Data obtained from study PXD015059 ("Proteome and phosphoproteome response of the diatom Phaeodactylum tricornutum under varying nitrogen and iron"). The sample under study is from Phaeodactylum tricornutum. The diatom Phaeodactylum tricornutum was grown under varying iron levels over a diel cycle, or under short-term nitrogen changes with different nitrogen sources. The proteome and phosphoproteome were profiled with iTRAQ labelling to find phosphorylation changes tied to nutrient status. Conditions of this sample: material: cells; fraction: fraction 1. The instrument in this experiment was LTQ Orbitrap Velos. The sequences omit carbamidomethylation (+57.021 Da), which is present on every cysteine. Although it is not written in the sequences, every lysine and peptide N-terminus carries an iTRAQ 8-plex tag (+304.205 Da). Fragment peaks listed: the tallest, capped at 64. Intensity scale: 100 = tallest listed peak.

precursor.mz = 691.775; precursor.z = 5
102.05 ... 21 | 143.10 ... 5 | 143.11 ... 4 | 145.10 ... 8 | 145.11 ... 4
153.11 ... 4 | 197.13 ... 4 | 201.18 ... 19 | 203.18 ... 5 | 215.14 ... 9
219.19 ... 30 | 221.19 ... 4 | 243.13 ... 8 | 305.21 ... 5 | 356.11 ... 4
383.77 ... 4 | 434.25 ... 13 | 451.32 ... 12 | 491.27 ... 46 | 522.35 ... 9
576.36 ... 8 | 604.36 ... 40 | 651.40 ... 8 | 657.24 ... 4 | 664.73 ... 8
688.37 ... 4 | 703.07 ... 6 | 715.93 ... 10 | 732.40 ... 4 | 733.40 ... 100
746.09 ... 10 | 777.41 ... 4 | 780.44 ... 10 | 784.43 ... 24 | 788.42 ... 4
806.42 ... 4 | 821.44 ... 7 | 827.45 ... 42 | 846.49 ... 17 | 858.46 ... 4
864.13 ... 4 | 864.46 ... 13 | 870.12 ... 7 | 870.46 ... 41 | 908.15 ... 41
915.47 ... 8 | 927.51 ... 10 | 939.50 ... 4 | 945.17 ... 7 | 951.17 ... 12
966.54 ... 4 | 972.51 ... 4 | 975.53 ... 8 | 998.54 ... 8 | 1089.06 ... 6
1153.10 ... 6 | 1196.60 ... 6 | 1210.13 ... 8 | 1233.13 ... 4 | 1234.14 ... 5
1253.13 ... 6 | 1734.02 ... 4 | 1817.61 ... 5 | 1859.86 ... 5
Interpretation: EGLEIEEDEDEKKAFEEAK
Estimated confidence: confident
Modified residues: only the fixed ones
Chemical formula: C123[13C]28H244N34[15N]4O52
Theoretical neutral mass: 3453.8438 Da
Matched intensity: 72%
Cleavages seen: 17 of 18
Precursor neutral mass: 3453.839 Da
Fragment annotation: immonium E 102.05, int LE-28 215.14, int LE 243.13, cleaved tag 305.21, b1 434.25, y1 451.32, b2 491.27, y2 522.35, a3 576.36, b3 604.36, y3 651.40, y9^3 664.73, p-17^5 688.37, y10^3 703.07, y7^2 715.93, b4 733.40, y11^3 746.09, y4 780.44, y12^3 784.43, int EDEK 806.42, y13^3 827.45, b5 846.49, p^4 864.46, y14^3 870.46, y15^3 908.15, y5 927.51, y16^3 951.17, b6 975.53, y6 998.54